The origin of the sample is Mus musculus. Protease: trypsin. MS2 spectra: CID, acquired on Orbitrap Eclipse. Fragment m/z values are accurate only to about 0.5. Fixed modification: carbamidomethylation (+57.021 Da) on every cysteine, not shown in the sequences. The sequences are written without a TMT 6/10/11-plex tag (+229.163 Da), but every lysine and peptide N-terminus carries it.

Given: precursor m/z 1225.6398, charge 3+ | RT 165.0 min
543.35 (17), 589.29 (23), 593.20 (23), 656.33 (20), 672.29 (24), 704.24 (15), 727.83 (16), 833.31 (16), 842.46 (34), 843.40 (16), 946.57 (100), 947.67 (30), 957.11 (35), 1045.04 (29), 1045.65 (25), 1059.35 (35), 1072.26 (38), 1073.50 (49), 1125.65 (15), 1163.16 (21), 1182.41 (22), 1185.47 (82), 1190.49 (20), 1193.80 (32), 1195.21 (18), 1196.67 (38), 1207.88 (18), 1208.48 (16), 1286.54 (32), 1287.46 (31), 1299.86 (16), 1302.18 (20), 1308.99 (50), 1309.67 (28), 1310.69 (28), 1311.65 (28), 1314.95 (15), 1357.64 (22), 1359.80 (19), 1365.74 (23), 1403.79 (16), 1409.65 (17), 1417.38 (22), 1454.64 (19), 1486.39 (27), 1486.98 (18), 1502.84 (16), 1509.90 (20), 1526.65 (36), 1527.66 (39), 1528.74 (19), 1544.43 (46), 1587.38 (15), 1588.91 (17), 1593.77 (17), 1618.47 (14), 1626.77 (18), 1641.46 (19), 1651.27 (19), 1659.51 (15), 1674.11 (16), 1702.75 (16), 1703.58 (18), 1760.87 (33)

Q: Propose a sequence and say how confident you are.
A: VLTEAVDDITSVDDFLSVSENHILEDVNK
Confidence: firm

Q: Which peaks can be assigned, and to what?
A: 946.57 -> y6, 1185.47 -> b9, 1308.99 -> b22^2+, 1527.66 -> y11 isotope, 1196.67 -> y8, 1072.26 -> b8, 1526.65 -> y11, 1059.35 -> y7, 842.46 -> b6, 1286.54 -> b10, 1287.46 -> b10 isotope, 947.67 -> y6 isotope, 1045.04 -> y26^3+ or y16^2+, 1311.65 -> y9 isotope, 1310.69 -> y9, 1486.39 -> b25^2+, 672.29 -> b4, 589.29 -> y3, 1417.38 -> y23^2+, 1302.18 -> y21^2+, 1454.64 -> b12-H2O, 1359.80 -> y22^2+, 1703.58 -> b14 isotope, 1195.21 -> y19^2+, 543.35 -> b3, 1593.77 -> b27^2+, 1702.75 -> b14, 843.40 -> b6 isotope, 833.31 -> y5, 1674.11 -> y28^2+, 704.24 -> y4

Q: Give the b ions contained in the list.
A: b3, b4, b6, b8, b9, b10, b14, b22, b25 and b27.